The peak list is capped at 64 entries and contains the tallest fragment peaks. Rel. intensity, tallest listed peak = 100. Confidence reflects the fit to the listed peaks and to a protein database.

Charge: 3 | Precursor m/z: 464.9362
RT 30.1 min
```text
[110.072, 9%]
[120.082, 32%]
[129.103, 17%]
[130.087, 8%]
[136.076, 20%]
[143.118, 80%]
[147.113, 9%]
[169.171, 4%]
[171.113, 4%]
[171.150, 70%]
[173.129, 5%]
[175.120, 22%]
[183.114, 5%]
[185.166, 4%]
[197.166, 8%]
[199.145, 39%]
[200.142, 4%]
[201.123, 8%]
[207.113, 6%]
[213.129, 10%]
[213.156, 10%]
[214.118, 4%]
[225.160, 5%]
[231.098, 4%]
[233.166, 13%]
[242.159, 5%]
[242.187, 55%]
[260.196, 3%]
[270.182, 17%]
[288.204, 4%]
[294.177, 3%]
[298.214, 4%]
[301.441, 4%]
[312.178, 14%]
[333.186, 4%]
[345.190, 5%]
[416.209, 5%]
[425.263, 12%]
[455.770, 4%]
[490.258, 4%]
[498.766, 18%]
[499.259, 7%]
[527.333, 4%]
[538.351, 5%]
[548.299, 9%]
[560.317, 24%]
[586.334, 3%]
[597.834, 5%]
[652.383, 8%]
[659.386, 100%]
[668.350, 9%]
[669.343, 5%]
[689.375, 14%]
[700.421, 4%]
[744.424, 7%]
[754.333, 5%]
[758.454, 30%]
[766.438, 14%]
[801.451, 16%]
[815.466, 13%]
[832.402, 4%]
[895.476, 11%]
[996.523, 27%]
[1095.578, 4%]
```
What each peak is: 175.12: y1 +R, 312.18: y2 +H, 425.26: y3 +I, 538.35: y4 +I, 652.38: y5 +N, 766.44: y6 +N, 895.48: y7 +E, 996.52: y8 +T, 498.77: y8²⁺, 548.30: y9²⁺ +V, 597.83: y10²⁺ +V, 199.15: b2 +VV, 298.21: b3 +V, 490.26: y8-NH3²⁺, 171.15: a2, 110.07: immonium H
Proposed peptide: VVVVTENNIIHR
ID confidence: 0.99
Competing matches: none
PTMs: none | Precursor mass error: -1.2 ppm | Explained intensity: 30% | Neutral mass: 1391.787 Da

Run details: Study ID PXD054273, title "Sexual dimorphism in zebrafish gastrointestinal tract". The sample derives from Danio rerio. Experimental condition: material: gastrointestinal tract. Digest: trypsin. The spectra come from Q Exactive HF, and fragmentation was by HCD.